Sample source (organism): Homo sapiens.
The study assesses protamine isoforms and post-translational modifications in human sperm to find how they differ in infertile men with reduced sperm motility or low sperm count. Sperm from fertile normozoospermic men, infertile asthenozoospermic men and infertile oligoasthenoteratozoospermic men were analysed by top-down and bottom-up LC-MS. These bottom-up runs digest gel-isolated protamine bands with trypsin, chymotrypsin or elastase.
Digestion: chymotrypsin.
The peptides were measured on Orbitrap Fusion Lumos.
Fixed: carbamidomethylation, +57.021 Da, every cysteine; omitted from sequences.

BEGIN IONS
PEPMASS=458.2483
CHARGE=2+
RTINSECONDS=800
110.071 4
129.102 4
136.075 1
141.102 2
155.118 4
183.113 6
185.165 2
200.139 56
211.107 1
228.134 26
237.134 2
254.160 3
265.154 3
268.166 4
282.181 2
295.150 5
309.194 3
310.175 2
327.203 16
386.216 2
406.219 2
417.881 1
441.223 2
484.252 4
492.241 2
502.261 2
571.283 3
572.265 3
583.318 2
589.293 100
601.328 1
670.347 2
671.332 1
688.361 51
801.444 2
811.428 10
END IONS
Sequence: NLVPRTES - 0.99
Modified residues: none
Molecular formula: C38H66N12O14
Mass error: -0.1 ppm
Share of listed intensity explained: 84%
Organism: Homo sapiens
Annotation:
ion	m/z
a2	200.14
b2-17	211.11
b2	228.13
internal PR	254.16
y5(2+)	295.15
b3-18	309.19
b3-17	310.18
b3	327.20
internal PRTE	484.25
y4	492.24
y5-18	571.28
y5-17	572.27
y5	589.29
y6-18	670.35
y6-17	671.33
y6	688.36
y7	801.44